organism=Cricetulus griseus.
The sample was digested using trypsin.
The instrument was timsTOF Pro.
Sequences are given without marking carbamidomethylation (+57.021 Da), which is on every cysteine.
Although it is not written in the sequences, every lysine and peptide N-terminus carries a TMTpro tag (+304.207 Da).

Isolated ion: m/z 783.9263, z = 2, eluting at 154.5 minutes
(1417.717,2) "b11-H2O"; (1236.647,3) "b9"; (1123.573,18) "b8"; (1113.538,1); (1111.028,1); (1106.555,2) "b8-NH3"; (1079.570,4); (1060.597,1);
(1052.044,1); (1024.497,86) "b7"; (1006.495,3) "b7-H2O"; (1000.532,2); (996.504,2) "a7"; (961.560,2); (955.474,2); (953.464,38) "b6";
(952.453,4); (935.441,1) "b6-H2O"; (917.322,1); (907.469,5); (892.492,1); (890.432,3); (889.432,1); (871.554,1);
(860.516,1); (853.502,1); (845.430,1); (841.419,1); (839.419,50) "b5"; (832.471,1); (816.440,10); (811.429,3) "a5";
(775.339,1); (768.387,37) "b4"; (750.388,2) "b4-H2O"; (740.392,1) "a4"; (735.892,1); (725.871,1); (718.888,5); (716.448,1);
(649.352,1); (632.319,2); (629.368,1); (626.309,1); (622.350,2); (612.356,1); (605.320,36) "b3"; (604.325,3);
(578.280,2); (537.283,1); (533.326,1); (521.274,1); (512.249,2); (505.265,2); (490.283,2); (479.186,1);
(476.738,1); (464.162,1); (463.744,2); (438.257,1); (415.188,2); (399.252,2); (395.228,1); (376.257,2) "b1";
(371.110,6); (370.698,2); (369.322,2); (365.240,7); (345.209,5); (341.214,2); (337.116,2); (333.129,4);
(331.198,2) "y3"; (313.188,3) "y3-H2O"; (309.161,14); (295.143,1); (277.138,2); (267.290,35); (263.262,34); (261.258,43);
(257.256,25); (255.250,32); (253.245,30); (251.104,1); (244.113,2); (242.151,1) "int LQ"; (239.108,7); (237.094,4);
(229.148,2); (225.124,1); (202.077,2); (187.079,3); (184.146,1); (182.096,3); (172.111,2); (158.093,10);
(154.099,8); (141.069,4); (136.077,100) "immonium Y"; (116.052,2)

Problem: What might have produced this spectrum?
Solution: ANDYANAVLQAL
Probability correct: 99%
Lower-ranked matches: none